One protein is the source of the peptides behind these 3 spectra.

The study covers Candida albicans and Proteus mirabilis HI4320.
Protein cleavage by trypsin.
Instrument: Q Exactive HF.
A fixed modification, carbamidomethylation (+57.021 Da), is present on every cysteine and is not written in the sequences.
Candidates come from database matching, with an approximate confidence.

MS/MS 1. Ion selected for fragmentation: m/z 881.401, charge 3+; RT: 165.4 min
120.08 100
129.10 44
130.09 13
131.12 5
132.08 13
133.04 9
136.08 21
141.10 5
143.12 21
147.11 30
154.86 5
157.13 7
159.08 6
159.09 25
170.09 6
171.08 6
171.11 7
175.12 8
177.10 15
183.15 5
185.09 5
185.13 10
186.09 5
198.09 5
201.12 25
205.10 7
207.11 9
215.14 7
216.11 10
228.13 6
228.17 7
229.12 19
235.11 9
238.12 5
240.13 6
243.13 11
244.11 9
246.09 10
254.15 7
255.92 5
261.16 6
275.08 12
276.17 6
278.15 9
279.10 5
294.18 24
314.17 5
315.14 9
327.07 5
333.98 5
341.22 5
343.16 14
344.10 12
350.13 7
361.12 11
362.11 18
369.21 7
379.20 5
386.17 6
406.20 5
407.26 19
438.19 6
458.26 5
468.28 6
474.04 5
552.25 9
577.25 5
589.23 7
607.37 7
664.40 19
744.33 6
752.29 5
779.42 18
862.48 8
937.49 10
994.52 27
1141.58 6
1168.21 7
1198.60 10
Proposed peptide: VENMDYALCNSFGFGGTN[Deamidated]GSILFK, firm
Ion assignments:
120.08	immonium F
129.10	y1-H2O
147.11	y1
994.52	y10
201.12	a2
294.18	y2
136.08	immonium Y
229.12	b2
664.40	y6
407.26	y3
779.42	y7
362.11	int CNS
177.10	int FG-CO
343.16	b3
130.09	y1-NH3
344.10	int CNS-H2O
275.08	int CN
361.12	int NMD
185.13	int AL
246.09	int NM
1198.60	y12
937.49	y9
133.04	immonium C(cam)
235.11	int YA
207.11	int YA-CO
862.48	y8-H2O
205.10	int FG
157.13	int AL-CO
350.13	int DYA
589.23	b5
607.37	y5
1141.58	y11
159.08	int GT
276.17	y2-H2O
261.16	int LF
279.10	int DY
752.29	b6

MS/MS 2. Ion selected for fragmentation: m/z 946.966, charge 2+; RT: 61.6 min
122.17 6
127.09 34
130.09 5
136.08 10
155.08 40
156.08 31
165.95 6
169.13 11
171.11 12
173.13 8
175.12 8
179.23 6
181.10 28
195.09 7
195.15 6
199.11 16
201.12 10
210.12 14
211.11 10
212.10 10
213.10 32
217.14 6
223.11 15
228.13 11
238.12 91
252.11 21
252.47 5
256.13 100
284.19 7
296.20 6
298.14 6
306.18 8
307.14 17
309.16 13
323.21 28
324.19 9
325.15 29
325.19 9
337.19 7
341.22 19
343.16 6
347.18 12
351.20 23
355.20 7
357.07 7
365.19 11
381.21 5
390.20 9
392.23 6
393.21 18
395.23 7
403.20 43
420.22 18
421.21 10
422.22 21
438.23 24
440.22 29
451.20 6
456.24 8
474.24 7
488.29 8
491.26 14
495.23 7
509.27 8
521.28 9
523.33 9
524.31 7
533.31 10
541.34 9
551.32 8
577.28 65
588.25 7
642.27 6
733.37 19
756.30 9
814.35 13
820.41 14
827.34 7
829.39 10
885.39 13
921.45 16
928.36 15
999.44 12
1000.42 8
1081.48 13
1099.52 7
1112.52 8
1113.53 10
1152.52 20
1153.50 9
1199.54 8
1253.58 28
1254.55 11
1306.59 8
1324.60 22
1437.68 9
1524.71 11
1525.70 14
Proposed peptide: GPTISIATACTSGVHNIGH, firm
Ion assignments:
256.13	b3
238.12	b3-H2O
577.28	y5
155.08	b2
127.09	a2
213.10	y2
156.08	y1
440.22	y4
1253.58	y12
181.10	int PT-H2O
438.23	b5-H2O
351.20	b4-H2O
1324.60	y13
252.11	int HN
1152.52	y11
733.37	y7
199.11	int PT
921.45	y9
820.41	y8
1081.48	y10
171.11	int IG
1524.71	y15
228.13	a3
365.19	int HNI
201.12	int IS
1437.68	y14
456.24	b5
551.32	b6-H2O
173.13	int IS-CO
1306.59	y13-H2O
195.09	y2-H2O

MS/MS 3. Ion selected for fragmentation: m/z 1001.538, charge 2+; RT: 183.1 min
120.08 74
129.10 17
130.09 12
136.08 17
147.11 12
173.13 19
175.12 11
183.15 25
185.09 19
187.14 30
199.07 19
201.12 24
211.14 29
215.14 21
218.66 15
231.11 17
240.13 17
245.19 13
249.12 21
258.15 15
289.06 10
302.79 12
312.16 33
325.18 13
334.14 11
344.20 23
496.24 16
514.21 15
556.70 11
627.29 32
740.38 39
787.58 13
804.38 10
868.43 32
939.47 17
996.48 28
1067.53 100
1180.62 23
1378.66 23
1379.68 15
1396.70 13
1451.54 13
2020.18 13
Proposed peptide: SMTGHLLGAAGAIESIFTIL, firm
Ion assignments:
1067.53	b12
120.08	immonium F
740.38	b7
627.29	b6
868.43	b9
187.14	int TI-CO
996.48	b11
201.12	int SI
1378.66	b15-H2O
1180.62	b13
249.12	int FT
215.14	int TI
173.13	int SI-CO
939.47	b10
231.11	int FT-H2O
514.21	b5
1396.70	b15
245.19	y2

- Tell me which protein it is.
  3-oxoacyl-[acyl-carrier-protein] synthase 2 (fabF, B4ETD1, Proteus mirabilis).

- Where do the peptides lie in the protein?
  GPTISIATACTSGVHNIGH (156-174), SMTGHLLGAAGAIESIFTIL (337-356), VENMDYALCNSFGFGGTNGSILFK (388-411).

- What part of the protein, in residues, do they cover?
  63 of 413 residues (15%).